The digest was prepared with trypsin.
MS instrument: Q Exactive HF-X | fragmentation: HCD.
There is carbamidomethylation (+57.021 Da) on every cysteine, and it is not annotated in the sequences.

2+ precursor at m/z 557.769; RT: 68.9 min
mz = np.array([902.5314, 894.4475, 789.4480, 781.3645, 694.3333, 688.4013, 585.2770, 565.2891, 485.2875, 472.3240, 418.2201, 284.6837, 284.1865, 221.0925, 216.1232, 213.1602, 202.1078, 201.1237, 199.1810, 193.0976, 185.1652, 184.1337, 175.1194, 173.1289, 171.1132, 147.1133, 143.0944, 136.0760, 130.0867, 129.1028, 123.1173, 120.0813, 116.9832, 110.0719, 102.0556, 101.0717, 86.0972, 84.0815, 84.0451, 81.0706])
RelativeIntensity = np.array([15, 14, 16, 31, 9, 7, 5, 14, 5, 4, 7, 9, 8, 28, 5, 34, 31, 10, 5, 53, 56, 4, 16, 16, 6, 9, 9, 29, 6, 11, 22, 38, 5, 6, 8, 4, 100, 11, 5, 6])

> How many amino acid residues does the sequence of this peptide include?
9 amino acid residues.

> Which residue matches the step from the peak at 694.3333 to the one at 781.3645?
The separation is 87.0312, consistent with serine (S) at residue mass 87.0320.

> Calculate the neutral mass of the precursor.
1113.523 Da, obtained as 2 × (m/z − 1.00728).

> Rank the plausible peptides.
GYLSEFGWR
ID confidence: 99%

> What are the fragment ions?
86.0972: L/I immonium; 193.0976: a2; 120.0813: F immonium; 781.3645: y6; 136.0760: Y immonium; 221.0925: b2; 175.1194: y1; 173.1289: LS-CO internal; 894.4475: y7; 565.2891: y4; 201.1237: LS internal; 694.3333: y5; 102.0556: E immonium; 418.2201: y3; 84.0451: E-H2O immonium
Another precursor seems to contribute: VLITTDLLAR, 2+, precursor 557.84. Ions: 213.1602: b2; 472.3240: y4; 688.4013: y6; 789.4480: y7; 902.5314: y8